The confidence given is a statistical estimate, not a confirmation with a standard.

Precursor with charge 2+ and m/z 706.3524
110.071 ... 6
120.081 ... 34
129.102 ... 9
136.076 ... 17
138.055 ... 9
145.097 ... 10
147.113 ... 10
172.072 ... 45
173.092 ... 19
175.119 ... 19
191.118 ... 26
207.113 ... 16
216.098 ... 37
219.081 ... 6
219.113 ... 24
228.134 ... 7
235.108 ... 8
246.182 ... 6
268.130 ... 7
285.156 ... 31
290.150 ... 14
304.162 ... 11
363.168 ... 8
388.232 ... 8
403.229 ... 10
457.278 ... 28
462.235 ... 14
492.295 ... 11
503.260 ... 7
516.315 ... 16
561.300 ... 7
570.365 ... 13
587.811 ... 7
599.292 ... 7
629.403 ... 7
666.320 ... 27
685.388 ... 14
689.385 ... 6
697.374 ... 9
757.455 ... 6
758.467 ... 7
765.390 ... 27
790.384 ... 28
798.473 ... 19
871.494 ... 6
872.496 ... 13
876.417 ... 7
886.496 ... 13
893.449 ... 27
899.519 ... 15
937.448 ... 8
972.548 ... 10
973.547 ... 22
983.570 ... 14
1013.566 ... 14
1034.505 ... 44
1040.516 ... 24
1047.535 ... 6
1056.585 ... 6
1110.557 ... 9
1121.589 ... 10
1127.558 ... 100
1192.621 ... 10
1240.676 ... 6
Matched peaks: y1 (175.119) | y3 (388.232) | y4 (503.260) | y5 (666.320) | y6 (765.390) | y7 (893.449) | y8 (1040.516) | y9 (1127.558) | b2 (172.072) | b3 (285.156) | y7-17 (876.417) | b3-17 (268.130) | internal SFQ (363.168) | internal SFQV (462.235) | imm F (120.081) | imm Y (136.076)
Call: NGISFQVYDNVR
Reliability: 0.99
Formula: C62H94N18O20
Calculated monoisotopic mass: 1410.6892 Da
Bonds covered: 9 of 11
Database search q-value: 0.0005
Protein match: Hydroxyacid-oxoacid transhydrogenase, mitochondrial (Adhfe1, Q4QQW3)
Protein positions: 100-111
Precursor neutral mass: 1410.690 Da
Likely interfering peptide: TALNNTLDLPNVK (2+, m/z 706.89): y1 (147.113) | b2 (173.092) | y2 (246.182) | y4 (457.278) | y5 (570.365) | y6 (685.388) | y7 (798.473) | y8 (899.519) | y9 (1013.566)

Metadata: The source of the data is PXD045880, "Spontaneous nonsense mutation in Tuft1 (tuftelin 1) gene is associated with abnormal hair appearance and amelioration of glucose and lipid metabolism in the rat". Species of origin: Rattus norvegicus. Conditions of this sample: strain: BXH6 recombinant inbred; material: liver; genotype: wild type. The peptides come from proteins digested with trypsin. Measured on Orbitrap Exploris 480 (HCD).